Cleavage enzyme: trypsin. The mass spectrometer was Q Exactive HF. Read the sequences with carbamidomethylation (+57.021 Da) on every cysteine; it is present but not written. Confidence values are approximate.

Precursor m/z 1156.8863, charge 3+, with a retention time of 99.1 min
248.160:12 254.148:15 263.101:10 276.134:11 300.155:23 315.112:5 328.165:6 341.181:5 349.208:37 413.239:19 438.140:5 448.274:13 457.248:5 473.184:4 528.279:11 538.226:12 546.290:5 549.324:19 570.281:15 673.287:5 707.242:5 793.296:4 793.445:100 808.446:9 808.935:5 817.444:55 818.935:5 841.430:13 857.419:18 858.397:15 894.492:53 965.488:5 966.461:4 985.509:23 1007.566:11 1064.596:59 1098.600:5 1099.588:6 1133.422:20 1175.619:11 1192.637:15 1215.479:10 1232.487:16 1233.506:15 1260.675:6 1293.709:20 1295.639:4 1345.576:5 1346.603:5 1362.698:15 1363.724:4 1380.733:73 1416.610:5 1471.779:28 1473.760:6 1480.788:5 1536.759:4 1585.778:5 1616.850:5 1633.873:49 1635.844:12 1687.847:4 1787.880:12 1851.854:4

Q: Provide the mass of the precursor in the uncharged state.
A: The calculation (m/z − 1.00728) × 3 returns 3467.637 Da.

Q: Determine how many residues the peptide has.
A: Peptide length = 32 residues.

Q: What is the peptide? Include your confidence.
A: FDFQGTCNYVLATTGCPGVSTQGLTPFTVTTK
Posterior probability: 99%

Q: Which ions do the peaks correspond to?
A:
248.16,y_2
349.21,y_3
448.27,y_4
549.32,y_5
793.45,y_7
894.49,y_8
1007.57,y_9
1064.60,y_10
1192.64,y_11
1293.71,y_12
1380.73,y_13
1633.87,y_16
817.44,y_16++
263.10,b_2
538.23,b_4
1133.42,b_9
1232.49,b_10
1345.58,b_11
1416.61,b_12
1175.62,y_11-NH3
1363.72,y_13-NH3
1616.85,y_16-NH3
808.45,y_16-H2O++
808.94,y_16-NH3++
1215.48,b_10-NH3
254.15,int. PGV
276.13,int. FQ
315.11,int. GCP
341.18,int. PGVS
438.14,int. CNY
546.29,int. PFTVT

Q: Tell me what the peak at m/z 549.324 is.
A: m/z 549.324: y_5, the last 5 residues (TVTTK), charge 1+.